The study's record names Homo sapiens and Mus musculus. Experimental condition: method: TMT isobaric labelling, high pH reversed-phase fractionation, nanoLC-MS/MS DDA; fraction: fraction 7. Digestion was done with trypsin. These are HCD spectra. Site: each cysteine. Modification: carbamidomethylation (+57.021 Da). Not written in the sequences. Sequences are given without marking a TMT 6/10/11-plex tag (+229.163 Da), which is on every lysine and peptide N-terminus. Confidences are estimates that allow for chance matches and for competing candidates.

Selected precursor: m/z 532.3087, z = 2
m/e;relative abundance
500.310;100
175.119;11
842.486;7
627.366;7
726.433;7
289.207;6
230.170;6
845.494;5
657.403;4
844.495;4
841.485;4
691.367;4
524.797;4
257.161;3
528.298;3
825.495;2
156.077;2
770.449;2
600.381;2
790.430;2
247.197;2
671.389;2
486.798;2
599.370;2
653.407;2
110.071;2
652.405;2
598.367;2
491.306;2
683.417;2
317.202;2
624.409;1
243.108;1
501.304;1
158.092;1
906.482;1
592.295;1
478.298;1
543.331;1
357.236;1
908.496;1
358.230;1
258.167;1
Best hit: SM[Oxidation]AGVVVR
Chance of being right: 0.90
Cleavages seen: 6 of 7; Observed mass: 1062.603 Da; Stretches of unproven order: A3-G4
Peak annotations:
158.092  y1-17
175.119  y1
230.170  tag ion
257.161  y2-17
289.207  a1
317.202  b1
500.310  p-64^2
528.298  b4-64
592.295  b4
600.381  y6
627.366  b5-64
683.417  y7-64
691.367  b5
726.433  b6-64
790.430  b6